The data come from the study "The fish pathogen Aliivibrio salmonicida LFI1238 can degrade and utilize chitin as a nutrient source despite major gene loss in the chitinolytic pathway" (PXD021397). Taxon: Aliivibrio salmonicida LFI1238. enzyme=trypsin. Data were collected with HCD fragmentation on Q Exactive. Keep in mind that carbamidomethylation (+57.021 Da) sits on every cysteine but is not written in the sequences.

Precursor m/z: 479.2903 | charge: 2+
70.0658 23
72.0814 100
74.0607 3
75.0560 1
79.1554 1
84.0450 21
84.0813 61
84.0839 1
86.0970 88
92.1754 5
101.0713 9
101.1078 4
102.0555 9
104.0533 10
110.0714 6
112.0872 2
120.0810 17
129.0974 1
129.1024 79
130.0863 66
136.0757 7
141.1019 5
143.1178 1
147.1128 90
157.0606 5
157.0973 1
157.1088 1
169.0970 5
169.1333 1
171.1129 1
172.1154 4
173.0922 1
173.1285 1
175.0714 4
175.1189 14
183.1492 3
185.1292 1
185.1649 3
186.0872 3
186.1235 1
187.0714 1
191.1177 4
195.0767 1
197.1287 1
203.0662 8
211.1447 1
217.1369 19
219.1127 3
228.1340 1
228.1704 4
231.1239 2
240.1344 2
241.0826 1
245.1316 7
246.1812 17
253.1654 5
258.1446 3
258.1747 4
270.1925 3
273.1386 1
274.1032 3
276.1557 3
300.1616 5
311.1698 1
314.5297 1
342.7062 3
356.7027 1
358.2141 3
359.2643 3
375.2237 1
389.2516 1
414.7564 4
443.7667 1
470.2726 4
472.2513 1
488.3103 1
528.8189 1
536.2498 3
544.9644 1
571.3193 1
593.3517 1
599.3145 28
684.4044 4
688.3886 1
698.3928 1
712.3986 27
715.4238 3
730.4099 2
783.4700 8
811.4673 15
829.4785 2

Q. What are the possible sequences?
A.
- IRAEELVK (prob. 0.99)

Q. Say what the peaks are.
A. imm V (72.0814), imm E-H2O (84.0450), imm K-NH3 (84.0813), imm L/I (86.0970), imm K (101.1078), imm E (102.0555), imm R-NH3 (112.0872), y1-H2O (129.1024), y1-NH3 (130.0863), y1 (147.1128), y2-H2O (228.1704), y2 (246.1812), b2-NH3 (253.1654), b2 (270.1925), b5(2+) (300.1616), b6(2+) (356.7027), y3 (359.2643), b4 (470.2726), y4 (488.3103), a5 (571.3193), b5 (599.3145), a6 (684.4044), y6 (688.3886), b6 (712.3986), a7 (783.4700), b7 (811.4673)

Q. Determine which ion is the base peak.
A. The identity of the m/z 72.0814 peak is imm V: the immonium ion of valine.

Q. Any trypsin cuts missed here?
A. 1 left uncut: after R2.